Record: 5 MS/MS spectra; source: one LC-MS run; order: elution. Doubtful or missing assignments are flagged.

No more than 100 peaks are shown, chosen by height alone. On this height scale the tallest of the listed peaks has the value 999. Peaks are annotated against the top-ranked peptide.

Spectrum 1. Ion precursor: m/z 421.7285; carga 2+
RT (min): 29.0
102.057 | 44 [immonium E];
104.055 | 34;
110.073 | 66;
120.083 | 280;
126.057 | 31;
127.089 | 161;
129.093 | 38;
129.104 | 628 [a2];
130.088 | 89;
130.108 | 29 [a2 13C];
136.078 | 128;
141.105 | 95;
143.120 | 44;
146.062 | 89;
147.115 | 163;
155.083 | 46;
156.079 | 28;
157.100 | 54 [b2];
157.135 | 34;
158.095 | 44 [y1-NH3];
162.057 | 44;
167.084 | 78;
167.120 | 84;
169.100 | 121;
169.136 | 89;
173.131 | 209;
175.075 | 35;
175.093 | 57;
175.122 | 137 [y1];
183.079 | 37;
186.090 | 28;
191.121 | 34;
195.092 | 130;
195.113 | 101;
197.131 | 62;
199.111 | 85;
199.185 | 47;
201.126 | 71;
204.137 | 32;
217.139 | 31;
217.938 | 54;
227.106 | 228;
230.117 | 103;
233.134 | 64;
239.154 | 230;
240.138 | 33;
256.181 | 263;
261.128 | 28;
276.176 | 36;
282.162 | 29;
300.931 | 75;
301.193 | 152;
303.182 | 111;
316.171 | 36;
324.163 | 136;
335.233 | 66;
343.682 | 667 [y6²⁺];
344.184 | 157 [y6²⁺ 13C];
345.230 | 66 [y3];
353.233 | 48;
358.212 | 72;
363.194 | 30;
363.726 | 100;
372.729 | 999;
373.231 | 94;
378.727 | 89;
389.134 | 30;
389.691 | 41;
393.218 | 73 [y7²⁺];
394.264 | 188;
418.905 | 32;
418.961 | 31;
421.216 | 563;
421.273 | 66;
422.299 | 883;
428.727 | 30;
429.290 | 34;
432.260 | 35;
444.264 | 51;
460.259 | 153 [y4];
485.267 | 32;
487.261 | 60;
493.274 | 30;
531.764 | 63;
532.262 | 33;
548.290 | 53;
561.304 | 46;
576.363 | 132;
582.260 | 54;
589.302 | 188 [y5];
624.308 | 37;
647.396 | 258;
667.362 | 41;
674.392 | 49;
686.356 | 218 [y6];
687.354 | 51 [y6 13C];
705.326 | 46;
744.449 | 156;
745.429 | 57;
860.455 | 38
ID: GVPEDVAR
Assignment confidence: almost certain, 99%

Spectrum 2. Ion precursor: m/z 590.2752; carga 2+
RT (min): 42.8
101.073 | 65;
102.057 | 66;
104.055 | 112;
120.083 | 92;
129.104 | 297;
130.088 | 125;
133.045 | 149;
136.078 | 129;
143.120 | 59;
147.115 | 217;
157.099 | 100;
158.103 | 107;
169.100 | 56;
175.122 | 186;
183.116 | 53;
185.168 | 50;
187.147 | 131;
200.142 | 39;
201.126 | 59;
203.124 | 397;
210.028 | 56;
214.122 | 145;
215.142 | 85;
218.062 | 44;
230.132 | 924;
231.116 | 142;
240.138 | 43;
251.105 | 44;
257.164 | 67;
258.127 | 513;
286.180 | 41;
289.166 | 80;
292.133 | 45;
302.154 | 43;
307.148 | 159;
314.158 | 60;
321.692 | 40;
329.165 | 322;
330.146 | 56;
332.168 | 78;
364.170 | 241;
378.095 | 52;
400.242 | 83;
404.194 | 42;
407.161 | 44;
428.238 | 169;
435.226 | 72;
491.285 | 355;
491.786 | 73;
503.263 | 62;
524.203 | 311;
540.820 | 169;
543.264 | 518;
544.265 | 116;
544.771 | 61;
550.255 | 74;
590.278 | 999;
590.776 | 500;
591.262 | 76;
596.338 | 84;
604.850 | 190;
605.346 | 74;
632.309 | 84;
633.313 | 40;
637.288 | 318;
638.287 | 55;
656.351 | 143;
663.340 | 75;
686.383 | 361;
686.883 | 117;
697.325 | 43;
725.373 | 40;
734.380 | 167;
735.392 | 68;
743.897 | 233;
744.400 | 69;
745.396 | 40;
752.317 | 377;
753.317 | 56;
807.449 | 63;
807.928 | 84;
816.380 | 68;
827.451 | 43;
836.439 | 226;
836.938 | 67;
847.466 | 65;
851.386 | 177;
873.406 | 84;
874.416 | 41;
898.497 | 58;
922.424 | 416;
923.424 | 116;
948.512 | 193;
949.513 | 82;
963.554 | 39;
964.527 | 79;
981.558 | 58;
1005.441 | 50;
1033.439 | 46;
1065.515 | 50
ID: no reliable match

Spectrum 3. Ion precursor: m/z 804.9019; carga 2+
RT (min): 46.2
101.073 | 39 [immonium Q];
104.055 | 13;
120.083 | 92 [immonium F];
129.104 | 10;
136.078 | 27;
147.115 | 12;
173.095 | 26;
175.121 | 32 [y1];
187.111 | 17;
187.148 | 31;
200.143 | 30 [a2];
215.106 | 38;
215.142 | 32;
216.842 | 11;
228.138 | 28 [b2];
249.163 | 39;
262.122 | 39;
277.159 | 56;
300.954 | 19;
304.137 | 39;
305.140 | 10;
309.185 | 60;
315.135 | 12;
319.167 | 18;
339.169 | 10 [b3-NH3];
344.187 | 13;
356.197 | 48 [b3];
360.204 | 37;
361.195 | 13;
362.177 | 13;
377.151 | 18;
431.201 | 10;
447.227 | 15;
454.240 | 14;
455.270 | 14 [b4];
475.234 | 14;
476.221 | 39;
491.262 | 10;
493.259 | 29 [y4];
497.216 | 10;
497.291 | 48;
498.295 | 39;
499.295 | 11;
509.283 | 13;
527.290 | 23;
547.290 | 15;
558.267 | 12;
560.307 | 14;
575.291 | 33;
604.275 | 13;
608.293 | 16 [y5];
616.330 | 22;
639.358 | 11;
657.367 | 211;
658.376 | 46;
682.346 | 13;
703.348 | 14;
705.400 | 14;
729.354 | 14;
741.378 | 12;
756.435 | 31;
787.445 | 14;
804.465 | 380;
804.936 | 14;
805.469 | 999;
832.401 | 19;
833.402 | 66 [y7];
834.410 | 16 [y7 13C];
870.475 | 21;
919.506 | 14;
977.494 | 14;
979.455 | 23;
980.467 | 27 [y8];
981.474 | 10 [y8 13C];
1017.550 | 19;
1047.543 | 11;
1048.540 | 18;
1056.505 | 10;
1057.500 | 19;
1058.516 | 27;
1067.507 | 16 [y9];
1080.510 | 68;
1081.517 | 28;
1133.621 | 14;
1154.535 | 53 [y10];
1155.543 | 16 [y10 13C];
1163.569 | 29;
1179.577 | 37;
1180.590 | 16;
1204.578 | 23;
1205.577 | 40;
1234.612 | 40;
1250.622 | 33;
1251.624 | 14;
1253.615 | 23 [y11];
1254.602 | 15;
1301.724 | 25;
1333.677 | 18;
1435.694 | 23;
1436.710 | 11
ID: NLQVSSFPQN(+0.98)GFNR
Assignment confidence: almost certain, 98%

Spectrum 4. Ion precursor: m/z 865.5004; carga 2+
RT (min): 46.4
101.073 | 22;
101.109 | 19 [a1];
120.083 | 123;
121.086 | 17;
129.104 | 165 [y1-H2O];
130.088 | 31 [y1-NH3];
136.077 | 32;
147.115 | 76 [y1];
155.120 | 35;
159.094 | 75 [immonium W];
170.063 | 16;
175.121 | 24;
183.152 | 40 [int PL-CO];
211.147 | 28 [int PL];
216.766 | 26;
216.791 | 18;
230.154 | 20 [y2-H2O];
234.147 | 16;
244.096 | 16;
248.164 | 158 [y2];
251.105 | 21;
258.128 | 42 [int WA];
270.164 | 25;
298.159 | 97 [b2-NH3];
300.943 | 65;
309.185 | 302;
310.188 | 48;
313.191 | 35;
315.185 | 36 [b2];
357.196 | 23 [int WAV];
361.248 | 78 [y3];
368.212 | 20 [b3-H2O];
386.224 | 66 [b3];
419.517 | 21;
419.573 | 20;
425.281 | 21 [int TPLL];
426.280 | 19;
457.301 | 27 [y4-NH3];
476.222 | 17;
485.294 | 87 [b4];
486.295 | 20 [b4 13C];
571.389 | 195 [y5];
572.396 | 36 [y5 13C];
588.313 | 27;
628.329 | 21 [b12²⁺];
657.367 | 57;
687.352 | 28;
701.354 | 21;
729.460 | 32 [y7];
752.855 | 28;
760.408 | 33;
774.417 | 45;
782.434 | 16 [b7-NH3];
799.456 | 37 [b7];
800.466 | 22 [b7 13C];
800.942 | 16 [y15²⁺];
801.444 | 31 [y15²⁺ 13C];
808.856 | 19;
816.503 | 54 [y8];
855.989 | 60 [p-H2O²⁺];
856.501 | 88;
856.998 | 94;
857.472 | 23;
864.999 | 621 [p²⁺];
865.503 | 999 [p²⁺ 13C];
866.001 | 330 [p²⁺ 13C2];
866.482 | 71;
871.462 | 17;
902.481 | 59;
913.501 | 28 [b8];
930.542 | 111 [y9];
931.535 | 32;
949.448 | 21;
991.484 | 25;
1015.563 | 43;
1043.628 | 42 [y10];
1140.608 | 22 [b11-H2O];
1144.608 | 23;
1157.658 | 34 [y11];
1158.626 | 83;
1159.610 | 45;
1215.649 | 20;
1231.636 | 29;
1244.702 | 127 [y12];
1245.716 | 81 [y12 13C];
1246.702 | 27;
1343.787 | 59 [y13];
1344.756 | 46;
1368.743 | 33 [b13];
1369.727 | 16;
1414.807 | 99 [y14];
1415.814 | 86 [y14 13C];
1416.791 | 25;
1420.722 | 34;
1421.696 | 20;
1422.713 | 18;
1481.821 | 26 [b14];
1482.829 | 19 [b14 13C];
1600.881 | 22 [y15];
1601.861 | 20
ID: KWAVSNINSGTPLLTK with an M+1 precursor
Assignment confidence: almost certain, 99%

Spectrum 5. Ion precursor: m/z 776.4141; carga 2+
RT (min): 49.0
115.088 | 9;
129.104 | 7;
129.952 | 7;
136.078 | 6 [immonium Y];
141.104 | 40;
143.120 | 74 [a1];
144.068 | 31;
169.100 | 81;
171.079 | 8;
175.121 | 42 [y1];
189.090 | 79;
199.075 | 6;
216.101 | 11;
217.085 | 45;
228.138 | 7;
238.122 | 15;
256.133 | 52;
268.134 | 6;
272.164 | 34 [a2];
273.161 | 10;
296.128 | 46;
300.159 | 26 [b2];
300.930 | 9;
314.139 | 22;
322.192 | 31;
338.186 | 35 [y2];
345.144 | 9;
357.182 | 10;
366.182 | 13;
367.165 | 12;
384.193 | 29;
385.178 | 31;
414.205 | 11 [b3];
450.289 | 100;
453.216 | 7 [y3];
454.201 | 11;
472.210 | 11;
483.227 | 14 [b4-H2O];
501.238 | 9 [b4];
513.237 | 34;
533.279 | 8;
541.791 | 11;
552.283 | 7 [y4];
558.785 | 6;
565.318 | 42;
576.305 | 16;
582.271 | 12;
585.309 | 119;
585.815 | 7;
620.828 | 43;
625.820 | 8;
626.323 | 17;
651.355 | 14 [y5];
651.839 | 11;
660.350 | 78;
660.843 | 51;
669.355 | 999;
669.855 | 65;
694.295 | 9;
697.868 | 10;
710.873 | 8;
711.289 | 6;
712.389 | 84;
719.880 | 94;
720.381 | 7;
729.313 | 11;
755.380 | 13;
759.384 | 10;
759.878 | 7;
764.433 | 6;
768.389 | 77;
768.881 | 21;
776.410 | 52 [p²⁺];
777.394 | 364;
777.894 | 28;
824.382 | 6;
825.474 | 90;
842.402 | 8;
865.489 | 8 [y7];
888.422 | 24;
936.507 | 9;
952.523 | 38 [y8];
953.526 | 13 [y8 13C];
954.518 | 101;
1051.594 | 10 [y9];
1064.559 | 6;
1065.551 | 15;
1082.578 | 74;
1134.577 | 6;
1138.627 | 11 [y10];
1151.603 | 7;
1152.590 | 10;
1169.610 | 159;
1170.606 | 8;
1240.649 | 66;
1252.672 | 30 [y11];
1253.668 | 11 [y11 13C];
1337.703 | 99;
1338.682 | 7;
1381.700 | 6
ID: (+57.02)-LENSVSTIVVDYR
Assignment confidence: about even, 40%
Not ruled out: something unlisted (about even, 60%)

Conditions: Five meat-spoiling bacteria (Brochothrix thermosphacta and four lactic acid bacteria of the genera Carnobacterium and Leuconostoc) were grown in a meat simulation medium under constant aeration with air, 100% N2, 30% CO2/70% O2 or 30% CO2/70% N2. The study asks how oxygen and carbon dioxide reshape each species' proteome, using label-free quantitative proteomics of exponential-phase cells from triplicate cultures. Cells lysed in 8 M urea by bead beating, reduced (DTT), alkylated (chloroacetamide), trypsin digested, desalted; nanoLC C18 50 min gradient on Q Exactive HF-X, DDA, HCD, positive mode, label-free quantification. Conditions of this sample: material: bacterial cells; medium: meat simulation medium; time: exponential growth phase. Cleavage enzyme: trypsin. MS/MS on Q Exactive HF-X, fragmentation by HCD.